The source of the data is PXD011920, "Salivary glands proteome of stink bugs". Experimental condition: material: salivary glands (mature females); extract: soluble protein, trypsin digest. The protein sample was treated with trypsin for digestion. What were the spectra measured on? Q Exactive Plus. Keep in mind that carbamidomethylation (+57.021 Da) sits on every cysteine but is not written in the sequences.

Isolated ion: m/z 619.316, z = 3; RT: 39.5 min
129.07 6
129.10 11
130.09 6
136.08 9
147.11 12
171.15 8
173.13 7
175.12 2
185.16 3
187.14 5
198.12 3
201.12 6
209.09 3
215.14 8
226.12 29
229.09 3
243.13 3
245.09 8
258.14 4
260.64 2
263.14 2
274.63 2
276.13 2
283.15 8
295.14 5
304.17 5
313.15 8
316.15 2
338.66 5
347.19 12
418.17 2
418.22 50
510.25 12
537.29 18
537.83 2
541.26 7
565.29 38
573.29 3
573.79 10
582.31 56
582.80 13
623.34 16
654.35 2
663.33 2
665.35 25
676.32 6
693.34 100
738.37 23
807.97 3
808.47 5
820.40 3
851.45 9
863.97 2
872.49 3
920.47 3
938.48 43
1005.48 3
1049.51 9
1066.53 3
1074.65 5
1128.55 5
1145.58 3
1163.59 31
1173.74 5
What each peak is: 147.11 y1, 347.19 y3, 510.25 y4, 623.34 y5, 738.37 y6, 851.45 y7, 938.48 y8, 1066.53 y9, 1163.59 y10, 304.17 b2, 418.22 b3, 565.29 b4, 283.15 b4++, 693.34 b5, 1005.48 b8, 129.10 y1-H2O, 130.09 y1-NH3, 258.14 y2-H2O, 920.47 y8-H2O, 1049.51 y9-NH3, 1145.58 y10-H2O, 573.29 y10-H2O++, 573.79 y10-NH3++, 274.63 b4-NH3++, 676.32 b5-NH3, 338.66 b5-NH3++, 537.29 a4, 665.35 a5, 173.13 SL-CO internal, 198.12 QP-CO internal, 201.12 SL internal, 226.12 QP internal, 276.13 FQ internal, 295.14 PQS-H2O internal, 313.15 PQS internal, 316.15 SLD internal, 541.26 PQSLD internal, 654.35 PQSLDL internal, 136.08 immonium Y
Top hit: RFNFQPQSLDLYAEK
ID confidence: 0.99
Calculated mass: 1854.9264 Da